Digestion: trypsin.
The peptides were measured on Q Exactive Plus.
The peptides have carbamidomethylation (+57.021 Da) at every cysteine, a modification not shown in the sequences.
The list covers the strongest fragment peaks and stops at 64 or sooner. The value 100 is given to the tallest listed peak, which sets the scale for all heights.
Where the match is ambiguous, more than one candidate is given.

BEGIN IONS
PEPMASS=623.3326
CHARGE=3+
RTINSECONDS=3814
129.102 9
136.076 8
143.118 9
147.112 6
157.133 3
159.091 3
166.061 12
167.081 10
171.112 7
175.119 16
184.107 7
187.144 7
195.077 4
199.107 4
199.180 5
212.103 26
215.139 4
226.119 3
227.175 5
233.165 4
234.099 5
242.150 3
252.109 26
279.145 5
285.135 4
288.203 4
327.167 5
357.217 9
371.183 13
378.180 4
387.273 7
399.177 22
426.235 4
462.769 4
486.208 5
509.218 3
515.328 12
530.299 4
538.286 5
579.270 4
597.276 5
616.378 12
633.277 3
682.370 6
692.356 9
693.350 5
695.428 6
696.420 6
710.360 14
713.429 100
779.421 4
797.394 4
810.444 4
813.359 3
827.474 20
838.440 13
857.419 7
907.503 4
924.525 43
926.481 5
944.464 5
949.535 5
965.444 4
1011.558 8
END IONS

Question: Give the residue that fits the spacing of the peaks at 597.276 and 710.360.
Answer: A residue mass of 113.084, that of leucine or isoleucine (L/I), matches the observed gap of 113.084.

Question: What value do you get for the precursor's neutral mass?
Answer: With 1.00728 as the proton mass, (m/z − 1.00728) × 3 = 1866.976 Da.

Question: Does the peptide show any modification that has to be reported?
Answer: Modifications to report: none.

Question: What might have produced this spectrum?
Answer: GGHFPTIFSPNPTQVLR (very high)

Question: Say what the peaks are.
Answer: {"y6": 713.43, "y8": 924.53, "internal-PN": 212.10, "b3": 252.11, "b4": 399.18, "y7": 827.47, "y1": 175.12, "b7": 710.36, "a4": 371.18, "b16-H2O^2": 838.44, "y5": 616.38, "y4": 515.33, "y6^2": 357.22, "b7-H2O": 692.36, "y9": 1011.56, "internal-PN-CO": 184.11, "internal-TI-CO": 187.14, "internal-PT-CO": 171.11, "y3": 387.27, "a7": 682.37, "b9": 944.46, "b3-H2O": 234.10, "internal-PTQ": 327.17, "b6": 597.28, "b6-H2O": 579.27, "internal-PT": 199.11, "y7-NH3": 810.44, "y2": 288.20, "y8-NH3": 907.50, "internal-TI": 215.14, "y8^2": 462.77, "internal-PTQV": 426.24, "internal-HF": 285.14}

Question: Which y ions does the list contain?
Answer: y1, y2, y3, y4, y5, y6, y7, y8 and y9.